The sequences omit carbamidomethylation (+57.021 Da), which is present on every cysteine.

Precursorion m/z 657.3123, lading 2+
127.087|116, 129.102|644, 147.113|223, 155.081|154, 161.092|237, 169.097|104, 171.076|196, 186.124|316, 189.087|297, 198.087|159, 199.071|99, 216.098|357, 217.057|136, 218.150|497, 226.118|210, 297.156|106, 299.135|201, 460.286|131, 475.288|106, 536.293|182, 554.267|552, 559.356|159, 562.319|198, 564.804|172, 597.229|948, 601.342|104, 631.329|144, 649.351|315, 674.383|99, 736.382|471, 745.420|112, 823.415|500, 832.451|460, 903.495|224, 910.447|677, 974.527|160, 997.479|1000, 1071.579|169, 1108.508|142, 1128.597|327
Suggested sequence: TSQSSSSSSSGIAK
ID confidence: high, 99%
Chemical formula: C50H88N16O25 | Theoretical neutral mass: 1312.6107 Da | Mass error: -0.5 ppm | Backbone bonds with an ion: 10 of 13 | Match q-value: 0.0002 | Organism: Phaffia rhodozyma | Precursor neutral mass: 1312.610 Da | Order taken from the database: T1-S2, S10-I12
Peak identities:
| m/z | ion |
|---|---|
| 147.113 | y1 |
| 218.150 | y2 |
| 475.288 | y5 |
| 562.319 | y6 |
| 649.351 | y7 |
| 736.382 | y8 |
| 823.415 | y9 |
| 910.447 | y10 |
| 997.479 | y11 |
| 189.087 | b2 |
| 129.102 | y1-H2O |
| 1108.508 | y12-NH3 |
| 554.267 | y12-H2O(2+) |
| 171.076 | b2-H2O |
| 299.135 | b3-H2O |
| 161.092 | a2 |
| 198.087 | internal SQ-H2O |
| 216.098 | internal SQ |

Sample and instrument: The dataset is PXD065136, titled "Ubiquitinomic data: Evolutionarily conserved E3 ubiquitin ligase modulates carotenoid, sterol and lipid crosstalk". The sample was sourced from Phaffia rhodozyma. Cleaved with trypsin. MS/MS on Q Exactive HF-X, fragmentation by HCD.